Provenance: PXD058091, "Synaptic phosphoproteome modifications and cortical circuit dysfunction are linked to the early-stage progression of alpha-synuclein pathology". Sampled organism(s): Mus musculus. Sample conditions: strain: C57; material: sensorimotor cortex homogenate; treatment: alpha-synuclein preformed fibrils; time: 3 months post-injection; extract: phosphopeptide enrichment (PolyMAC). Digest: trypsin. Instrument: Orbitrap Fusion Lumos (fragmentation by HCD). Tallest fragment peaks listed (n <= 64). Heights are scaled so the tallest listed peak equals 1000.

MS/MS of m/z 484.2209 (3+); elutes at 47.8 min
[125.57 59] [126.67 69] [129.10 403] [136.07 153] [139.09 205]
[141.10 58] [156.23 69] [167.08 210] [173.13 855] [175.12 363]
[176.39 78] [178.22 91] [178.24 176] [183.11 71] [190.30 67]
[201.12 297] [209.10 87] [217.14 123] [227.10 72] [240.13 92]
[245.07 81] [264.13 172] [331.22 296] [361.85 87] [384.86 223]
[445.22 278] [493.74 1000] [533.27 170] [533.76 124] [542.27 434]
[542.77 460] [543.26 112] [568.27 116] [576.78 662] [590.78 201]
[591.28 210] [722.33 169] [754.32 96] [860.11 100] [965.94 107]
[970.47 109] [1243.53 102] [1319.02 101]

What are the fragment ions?
175.12 y1
331.22 y2
445.22 y6++
493.74 y7++
542.27 y8++
361.85 y8+++
201.12 b2
533.27 y8-H2O++
533.76 y8-NH3++
576.78 y9-H3PO4++
183.11 b2-H2O
173.13 a2
542.77 y8++ iso1

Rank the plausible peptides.
SLS(+79.97)PPWEQDRR, secure, 99%